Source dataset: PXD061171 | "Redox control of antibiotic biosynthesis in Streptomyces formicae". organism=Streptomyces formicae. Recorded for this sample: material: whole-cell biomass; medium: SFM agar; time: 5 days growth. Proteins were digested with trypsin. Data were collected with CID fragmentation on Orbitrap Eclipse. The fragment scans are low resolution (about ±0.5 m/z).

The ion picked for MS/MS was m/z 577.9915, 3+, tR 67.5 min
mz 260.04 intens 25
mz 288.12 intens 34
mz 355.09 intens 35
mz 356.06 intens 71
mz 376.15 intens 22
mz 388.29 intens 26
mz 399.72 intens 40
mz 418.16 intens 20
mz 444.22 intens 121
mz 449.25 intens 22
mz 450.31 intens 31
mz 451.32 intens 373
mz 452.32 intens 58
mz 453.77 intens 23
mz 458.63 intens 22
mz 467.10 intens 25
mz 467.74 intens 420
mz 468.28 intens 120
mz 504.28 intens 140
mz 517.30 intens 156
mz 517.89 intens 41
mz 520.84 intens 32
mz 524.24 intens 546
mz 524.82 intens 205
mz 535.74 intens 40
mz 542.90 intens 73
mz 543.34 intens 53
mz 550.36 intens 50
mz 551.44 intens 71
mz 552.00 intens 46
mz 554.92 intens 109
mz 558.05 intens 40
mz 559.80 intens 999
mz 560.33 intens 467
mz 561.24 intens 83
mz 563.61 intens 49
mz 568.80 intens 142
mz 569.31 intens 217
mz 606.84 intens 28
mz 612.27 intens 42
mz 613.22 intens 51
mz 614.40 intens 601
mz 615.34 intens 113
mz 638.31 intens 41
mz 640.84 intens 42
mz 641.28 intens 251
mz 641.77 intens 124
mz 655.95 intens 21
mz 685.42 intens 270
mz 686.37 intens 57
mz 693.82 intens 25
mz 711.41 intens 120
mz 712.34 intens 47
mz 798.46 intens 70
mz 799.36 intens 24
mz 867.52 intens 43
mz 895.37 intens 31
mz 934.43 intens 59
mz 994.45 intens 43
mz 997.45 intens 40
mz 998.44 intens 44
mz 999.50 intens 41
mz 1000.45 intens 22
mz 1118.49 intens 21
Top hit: (tmtpro)-M(ox)DGPNVLAYK(tmtpro) [confident, 99%]
Modifications: a TMTpro tag on the N-terminus, oxidation on M1 and a TMTpro tag on K10 | Calculated mass: 1730.9522 Da | Mass error: +0.2 ppm | Intensity explained: 53% | Backbone bonds with an ion: 7 of 9 | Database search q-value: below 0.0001 | Protein's organism: Streptomyces formicae | Order not shown by the fragments: D2-G3, P4-N5
Peak labels: 451.32: y1; 614.40: y2; 685.42: y3; 798.46: y4; 399.72: y4++; 449.25: y5++; 554.92: y7++; 640.84: y9++; 934.43: b6; 467.74: b6++; 524.24: b7++; 1118.49: b8; 559.80: b8++; 641.77: b9++; 615.34: y2 isotope; 686.37: y3 isotope; 799.36: y4 isotope